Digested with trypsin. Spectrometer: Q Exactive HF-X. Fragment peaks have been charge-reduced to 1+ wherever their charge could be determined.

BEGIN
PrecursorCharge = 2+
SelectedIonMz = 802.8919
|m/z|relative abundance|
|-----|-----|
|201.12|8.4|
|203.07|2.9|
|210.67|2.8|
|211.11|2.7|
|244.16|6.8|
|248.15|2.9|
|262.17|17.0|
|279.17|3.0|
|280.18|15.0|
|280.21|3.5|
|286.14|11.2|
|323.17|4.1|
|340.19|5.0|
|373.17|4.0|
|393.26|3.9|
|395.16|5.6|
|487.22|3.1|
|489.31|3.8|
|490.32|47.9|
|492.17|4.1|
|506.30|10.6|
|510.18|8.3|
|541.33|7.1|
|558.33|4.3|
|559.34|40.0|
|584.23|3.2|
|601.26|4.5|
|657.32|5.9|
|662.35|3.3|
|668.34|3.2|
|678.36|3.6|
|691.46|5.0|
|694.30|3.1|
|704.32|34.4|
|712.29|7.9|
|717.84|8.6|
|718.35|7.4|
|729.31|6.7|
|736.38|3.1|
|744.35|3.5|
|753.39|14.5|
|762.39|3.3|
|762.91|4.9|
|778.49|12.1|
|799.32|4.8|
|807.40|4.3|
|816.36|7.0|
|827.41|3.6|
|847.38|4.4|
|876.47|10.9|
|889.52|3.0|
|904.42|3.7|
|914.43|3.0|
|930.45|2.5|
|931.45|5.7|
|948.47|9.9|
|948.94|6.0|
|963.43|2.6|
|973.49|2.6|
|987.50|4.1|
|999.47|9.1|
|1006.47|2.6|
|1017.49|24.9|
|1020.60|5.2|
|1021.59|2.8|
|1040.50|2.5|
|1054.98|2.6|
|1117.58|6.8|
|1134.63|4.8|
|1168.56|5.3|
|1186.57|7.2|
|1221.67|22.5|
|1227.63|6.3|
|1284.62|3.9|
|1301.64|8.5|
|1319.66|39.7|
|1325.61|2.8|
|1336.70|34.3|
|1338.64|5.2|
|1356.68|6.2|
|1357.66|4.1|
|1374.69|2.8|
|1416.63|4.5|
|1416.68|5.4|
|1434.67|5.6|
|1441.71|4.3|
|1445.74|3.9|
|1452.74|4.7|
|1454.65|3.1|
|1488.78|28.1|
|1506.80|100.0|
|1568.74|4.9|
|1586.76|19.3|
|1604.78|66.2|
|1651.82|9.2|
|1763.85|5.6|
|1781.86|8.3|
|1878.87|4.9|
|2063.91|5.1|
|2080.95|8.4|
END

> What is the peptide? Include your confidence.
AVDSNNQSK[Label:2H(4)]S[Phospho]PLEK[Label:2H(4)], 0.99

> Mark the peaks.
| m/z | ion |
|---|---|
| 280.18 | y2 |
| 393.26 | y3 |
| 490.32 | y4 |
| 657.32 | y5 |
| 876.47 | y7 |
| 1319.66 | y11 |
| 1434.67 | y12 |
| 717.84 | y12++ |
| 286.14 | b3 |
| 373.17 | b4 |
| 487.22 | b5 |
| 601.26 | b6 |
| 729.31 | b7 |
| 816.36 | b8 |
| 948.47 | b9 |
| 1325.61 | b12 |
| 1454.65 | b13 |
| 262.17 | y2-H2O |
| 559.34 | y5-H3PO4 |
| 691.46 | y6-H3PO4 |
| 778.49 | y7-H3PO4 |
| 987.50 | y8-NH3 |
| 1020.60 | y9-H3PO4 |
| 1134.63 | y10-H3PO4 |
| 1221.67 | y11-H3PO4 |
| 1301.64 | y11-H2O |
| 1336.70 | y12-H3PO4 |
| 584.23 | b6-NH3 |
| 712.29 | b7-NH3 |
| 799.32 | b8-NH3 |
| 930.45 | b9-H2O |
| 931.45 | b9-NH3 |
| 1017.49 | b10-H3PO4 |
| 1227.63 | b12-H3PO4 |
| 1356.68 | b13-H3PO4 |
| 1604.78 | p |
| 203.07 | int. DS |
| 340.19 | int. PLE |

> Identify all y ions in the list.
y2, y3, y4, y5, y7, y11 and y12.